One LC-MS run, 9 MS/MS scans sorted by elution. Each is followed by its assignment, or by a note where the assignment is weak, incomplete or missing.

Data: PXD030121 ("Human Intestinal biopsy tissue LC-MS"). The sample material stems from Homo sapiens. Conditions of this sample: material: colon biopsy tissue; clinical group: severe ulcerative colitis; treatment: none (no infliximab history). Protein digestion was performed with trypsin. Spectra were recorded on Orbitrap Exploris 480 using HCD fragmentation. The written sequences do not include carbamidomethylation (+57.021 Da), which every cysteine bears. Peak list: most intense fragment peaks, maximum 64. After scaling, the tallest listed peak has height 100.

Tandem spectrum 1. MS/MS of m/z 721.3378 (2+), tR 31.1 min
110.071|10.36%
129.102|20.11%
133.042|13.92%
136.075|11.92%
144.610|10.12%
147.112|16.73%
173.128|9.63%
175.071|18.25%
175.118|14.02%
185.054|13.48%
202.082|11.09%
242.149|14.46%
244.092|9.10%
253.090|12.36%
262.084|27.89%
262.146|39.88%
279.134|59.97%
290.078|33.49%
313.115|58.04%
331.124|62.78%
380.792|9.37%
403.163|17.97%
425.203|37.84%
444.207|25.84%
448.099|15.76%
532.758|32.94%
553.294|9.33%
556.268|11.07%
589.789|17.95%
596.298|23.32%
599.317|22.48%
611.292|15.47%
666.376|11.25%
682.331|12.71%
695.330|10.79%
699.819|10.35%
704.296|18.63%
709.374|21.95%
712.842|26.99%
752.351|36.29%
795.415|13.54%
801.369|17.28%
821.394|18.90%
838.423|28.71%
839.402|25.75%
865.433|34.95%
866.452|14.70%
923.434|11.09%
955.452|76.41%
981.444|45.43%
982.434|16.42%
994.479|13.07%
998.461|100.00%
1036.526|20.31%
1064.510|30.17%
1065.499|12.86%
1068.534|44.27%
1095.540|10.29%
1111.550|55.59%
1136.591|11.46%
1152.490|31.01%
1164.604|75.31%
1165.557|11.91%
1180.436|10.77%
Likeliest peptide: DSQICELK[+43.0058]YDK
Conf.: highly likely
Chemical formula: C60H96N16O23S; Bond coverage: 7 of 10; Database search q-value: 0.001; Species: Homo sapiens
Ions assigned: 129.102 = y1-H2O, 133.042 = Imm-C(cam), 136.075 = Imm-Y, 147.112 = y1, 175.071 = a2, 185.054 = b2-H2O, 313.115 = b3-H2O, 331.124 = b3, 403.163 = internal ICE, 425.203 = y3, 444.207 = b4, 556.268 = y8²⁺, 596.298 = y4, 611.292 = y9-H2O²⁺, 709.374 = y5, 821.394 = y6-NH3, 838.423 = y6, 981.444 = y7-NH3, 998.461 = y7, 1111.550 = y8

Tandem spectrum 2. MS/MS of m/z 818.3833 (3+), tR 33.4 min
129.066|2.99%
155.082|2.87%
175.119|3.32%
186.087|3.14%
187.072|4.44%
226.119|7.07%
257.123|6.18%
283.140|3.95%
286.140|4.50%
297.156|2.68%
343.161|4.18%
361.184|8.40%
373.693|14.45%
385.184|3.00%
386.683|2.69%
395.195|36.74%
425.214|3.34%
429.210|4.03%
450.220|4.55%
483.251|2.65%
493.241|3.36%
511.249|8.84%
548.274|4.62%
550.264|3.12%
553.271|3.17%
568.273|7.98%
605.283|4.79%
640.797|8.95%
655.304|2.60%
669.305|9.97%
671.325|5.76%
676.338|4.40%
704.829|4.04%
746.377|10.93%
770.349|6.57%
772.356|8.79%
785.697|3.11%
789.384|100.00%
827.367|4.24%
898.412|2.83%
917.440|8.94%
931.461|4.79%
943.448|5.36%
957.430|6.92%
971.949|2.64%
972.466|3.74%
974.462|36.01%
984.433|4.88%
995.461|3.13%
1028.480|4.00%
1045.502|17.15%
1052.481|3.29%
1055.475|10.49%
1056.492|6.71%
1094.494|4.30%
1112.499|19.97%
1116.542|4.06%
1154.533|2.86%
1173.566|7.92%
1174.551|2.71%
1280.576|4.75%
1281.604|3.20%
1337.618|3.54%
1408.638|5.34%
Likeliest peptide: unidentified

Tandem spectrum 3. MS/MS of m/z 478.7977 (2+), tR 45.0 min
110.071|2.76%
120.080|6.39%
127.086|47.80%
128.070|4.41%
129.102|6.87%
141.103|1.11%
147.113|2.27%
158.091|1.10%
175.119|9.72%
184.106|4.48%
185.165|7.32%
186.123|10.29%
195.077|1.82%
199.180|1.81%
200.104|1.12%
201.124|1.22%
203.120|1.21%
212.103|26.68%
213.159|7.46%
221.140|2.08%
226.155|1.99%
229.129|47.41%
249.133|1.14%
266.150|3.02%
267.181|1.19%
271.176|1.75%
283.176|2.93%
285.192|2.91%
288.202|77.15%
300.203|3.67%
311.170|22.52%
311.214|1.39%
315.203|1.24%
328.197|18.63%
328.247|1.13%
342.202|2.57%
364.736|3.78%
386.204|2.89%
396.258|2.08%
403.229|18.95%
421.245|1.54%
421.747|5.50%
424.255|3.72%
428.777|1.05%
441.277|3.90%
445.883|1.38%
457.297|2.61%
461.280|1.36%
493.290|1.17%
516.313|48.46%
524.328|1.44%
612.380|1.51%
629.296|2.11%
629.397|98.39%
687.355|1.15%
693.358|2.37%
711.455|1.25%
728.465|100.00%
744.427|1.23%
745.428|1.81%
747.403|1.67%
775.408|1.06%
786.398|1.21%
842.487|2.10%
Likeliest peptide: GK[+43.0058]VLIDIR
Conf.: highly likely
Chemical formula: C42H77N13O12; Bond coverage: 6 of 7; Species: Homo sapiens
Ions assigned: 158.091 = y1-NH3, 175.119 = y1, 185.165 = internal VL-CO, 212.103 = b2-NH3, 213.159 = internal VL, 229.129 = b2, 271.176 = y2-NH3, 288.202 = y2, 300.203 = a3, 311.170 = b3-NH3, 315.203 = y5²⁺, 328.197 = b3, 342.202 = internal LID, 364.736 = y6²⁺, 386.204 = y3-NH3, 403.229 = y3, 424.255 = b4-NH3, 441.277 = b4, 516.313 = y4, 629.397 = y5, 728.465 = y6

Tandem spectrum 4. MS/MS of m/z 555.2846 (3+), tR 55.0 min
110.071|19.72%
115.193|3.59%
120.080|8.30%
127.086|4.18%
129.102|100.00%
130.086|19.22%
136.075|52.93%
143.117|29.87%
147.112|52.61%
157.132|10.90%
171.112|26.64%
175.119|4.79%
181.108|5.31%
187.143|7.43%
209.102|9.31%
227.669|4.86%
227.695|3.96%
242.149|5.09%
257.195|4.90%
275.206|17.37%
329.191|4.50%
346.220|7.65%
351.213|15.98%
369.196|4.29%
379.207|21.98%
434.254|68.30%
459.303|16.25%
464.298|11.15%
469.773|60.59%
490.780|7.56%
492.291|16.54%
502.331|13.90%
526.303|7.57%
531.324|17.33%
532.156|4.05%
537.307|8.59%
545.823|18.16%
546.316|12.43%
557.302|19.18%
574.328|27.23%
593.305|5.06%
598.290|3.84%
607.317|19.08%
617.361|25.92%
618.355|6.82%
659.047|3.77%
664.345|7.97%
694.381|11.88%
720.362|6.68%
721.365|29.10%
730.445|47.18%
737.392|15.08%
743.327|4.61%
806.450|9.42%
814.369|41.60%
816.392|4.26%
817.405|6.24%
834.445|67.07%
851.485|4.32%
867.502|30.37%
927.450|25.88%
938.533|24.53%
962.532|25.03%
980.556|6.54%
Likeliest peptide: ALEHFTDLYDIK[+43.0058]R
Conf.: highly likely
Chemical formula: C75H114N20O23; Bond coverage: 8 of 12; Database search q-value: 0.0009; Species: Homo sapiens
Ions assigned: 110.071 = Imm-H, 120.080 = Imm-F, 136.075 = Imm-Y, 157.132 = a2, 175.119 = y1, 329.191 = y2-NH3, 346.220 = y2, 369.196 = y5²⁺, 459.303 = y3, 557.302 = y4-NH3, 574.328 = y4, 598.290 = b5, 607.317 = y9²⁺, 720.362 = y5-NH3, 737.392 = y5, 814.369 = b7, 927.450 = b8

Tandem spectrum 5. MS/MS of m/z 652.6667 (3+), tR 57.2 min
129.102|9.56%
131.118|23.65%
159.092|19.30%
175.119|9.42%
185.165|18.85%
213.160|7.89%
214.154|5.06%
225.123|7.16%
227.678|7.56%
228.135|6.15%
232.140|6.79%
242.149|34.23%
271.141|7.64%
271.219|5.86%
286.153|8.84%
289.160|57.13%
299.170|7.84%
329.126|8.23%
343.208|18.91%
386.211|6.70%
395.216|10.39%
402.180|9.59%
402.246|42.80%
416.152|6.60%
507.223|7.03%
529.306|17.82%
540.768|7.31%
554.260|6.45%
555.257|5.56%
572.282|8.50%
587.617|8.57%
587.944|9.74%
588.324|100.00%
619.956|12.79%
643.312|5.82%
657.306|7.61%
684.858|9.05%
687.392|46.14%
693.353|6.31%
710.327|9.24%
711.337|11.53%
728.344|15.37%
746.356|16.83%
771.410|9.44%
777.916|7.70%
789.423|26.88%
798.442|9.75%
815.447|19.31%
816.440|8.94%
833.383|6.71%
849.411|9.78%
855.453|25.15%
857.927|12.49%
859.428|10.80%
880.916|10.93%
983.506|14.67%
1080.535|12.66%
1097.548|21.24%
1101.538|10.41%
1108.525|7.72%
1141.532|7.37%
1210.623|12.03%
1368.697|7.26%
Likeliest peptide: IQCSVSALNQGQ[-17.0265]VWIGGR
Conf.: about even
Runners-up: IQCSVSALNQ[-17.0265]GQVWIGGR - less likely; IQCSVSALN[-17.0265]QGQVWIGGR - less likely
Too few site-determining ions to place the modification firmly.
Ions assigned, assuming the first: 159.092 = Imm-W, 175.119 = y1, 214.154 = a2, 225.123 = b2-NH3, 228.135 = internal LN, 232.140 = y2, 242.149 = b2, 286.153 = y5-NH3²⁺, 289.160 = y3, 299.170 = internal ALN, 402.180 = b3, 402.246 = y4, 540.768 = y10-NH3²⁺, 572.282 = y16³⁺, 588.324 = y5, 657.306 = b6-H2O, 684.858 = y13²⁺, 687.392 = y6, 728.344 = b7-H2O, 746.356 = b7, 777.916 = y15²⁺, 849.411 = y16-NH3²⁺, 855.453 = y8, 857.927 = y16²⁺, 859.428 = b8, 983.506 = y9, 1080.535 = y10-NH3, 1097.548 = y10, 1101.538 = b10, 1141.532 = b11-NH3, 1210.623 = y11, 1368.697 = y13

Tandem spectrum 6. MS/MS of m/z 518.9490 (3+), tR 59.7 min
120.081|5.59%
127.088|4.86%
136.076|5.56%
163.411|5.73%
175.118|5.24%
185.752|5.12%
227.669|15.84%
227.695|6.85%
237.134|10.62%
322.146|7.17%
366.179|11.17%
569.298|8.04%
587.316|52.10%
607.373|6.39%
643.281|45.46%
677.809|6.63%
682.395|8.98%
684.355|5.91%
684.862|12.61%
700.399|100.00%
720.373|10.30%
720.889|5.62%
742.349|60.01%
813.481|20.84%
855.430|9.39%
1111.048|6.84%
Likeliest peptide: VHEYNVLLET[-18.0106]LSR
Conf.: about even
Runners-up: VHEYNVLLETLS[-18.0106]R - less likely; VHEYNVLLE[-18.0106]TLSR - less likely
Too few site-determining ions to place the modification firmly.
Species: Homo sapiens
Ions assigned, assuming the first: 136.076 = Imm-Y, 175.118 = y1, 237.134 = b2, 322.146 = b5²⁺, 366.179 = b3, 569.298 = y5-H2O, 587.316 = y5, 643.281 = b5, 682.395 = y6-H2O, 700.399 = y6, 742.349 = b6, 813.481 = y7, 855.430 = b7

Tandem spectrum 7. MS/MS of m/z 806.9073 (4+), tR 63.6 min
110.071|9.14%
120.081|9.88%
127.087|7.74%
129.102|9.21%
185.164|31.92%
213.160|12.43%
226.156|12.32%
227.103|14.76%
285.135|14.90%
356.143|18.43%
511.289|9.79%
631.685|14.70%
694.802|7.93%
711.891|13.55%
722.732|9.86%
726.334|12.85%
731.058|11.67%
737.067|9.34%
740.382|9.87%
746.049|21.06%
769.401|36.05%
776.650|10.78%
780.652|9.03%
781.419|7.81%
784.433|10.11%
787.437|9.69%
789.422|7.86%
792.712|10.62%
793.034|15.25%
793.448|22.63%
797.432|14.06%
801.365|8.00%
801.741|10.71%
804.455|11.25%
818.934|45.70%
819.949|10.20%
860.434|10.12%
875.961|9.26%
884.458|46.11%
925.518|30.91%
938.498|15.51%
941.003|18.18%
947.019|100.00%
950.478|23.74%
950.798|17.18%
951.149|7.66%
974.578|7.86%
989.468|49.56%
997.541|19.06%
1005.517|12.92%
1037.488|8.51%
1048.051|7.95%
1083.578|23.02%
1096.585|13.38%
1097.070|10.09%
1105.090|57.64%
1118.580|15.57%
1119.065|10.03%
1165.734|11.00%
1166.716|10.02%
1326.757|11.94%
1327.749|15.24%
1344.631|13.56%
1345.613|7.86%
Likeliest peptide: KLNFNGEGEPEELMVDNWRPAQPLK[+43.0058]NR
Conf.: less likely
Ions assigned: 120.081 = Imm-F, 356.143 = internal EPE, 711.891 = y11²⁺, 746.049 = y18³⁺, 769.401 = y12²⁺, 781.419 = y6-NH3, 818.934 = y13²⁺, 860.434 = b8, 884.458 = y14²⁺, 941.003 = y15²⁺, 989.468 = b9, 1005.517 = y16²⁺, 1118.580 = y18²⁺, 1344.631 = b12

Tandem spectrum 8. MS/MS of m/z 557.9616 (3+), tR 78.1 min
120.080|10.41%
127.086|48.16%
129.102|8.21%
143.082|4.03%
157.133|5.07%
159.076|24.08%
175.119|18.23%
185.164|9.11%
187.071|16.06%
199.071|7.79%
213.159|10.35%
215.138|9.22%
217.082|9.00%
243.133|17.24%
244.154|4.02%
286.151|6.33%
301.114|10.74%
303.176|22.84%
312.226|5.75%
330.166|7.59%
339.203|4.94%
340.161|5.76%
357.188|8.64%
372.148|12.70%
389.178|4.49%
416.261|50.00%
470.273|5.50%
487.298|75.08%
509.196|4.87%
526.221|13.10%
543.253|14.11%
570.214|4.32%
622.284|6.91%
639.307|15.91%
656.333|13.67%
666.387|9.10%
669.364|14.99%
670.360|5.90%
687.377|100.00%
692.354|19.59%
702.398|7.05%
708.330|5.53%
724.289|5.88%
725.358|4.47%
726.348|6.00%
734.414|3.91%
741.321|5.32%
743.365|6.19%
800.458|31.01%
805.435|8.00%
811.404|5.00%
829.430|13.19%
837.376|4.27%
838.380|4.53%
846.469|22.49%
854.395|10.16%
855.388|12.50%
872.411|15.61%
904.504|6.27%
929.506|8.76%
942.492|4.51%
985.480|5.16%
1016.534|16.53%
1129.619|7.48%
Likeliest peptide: DANAK[+43.0058]LSELEAALQR
Conf.: highly likely
Chemical formula: C69H118N22O26; Bond coverage: 12 of 14; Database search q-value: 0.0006; Species: Homo sapiens
Ions assigned: 143.082 = internal AA, 159.076 = a2, 175.119 = y1, 187.071 = b2, 199.071 = internal SE-H2O, 215.138 = internal EL-CO, 217.082 = internal SE, 243.133 = internal EL, 244.154 = y4²⁺, 286.151 = y2-NH3, 301.114 = b3, 303.176 = y2, 330.166 = internal LSE, 357.188 = internal NAK[+43.0058], 372.148 = b4, 416.261 = y3, 470.273 = y4-NH3, 487.298 = y4, 526.221 = b5-NH3, 543.253 = b5, 639.307 = b6-NH3, 656.333 = b6, 669.364 = y6-H2O, 670.360 = y6-NH3, 687.377 = y6, 725.358 = b7-H2O, 726.348 = b7-NH3, 743.365 = b7, 800.458 = y7, 854.395 = b8-H2O, 855.388 = b8-NH3, 872.411 = b8, 929.506 = y8, 985.480 = b9, 1016.534 = y9, 1129.619 = y10

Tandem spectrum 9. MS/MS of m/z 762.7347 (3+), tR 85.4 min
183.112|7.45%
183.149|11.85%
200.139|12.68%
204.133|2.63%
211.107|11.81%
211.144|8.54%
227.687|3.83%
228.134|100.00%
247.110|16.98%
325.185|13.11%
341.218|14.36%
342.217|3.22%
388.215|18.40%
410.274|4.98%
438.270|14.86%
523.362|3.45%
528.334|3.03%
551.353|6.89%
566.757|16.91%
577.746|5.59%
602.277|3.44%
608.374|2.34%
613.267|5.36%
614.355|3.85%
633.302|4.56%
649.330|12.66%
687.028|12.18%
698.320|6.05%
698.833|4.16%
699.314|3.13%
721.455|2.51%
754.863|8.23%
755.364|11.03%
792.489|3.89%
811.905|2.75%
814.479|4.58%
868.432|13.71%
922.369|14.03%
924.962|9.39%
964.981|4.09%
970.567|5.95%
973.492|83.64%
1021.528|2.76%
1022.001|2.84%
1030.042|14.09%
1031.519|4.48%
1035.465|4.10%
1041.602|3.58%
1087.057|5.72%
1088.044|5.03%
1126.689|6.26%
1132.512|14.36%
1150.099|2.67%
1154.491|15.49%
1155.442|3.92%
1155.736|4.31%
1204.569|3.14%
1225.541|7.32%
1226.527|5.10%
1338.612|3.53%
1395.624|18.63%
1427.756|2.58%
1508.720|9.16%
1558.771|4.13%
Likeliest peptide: no peptide assigned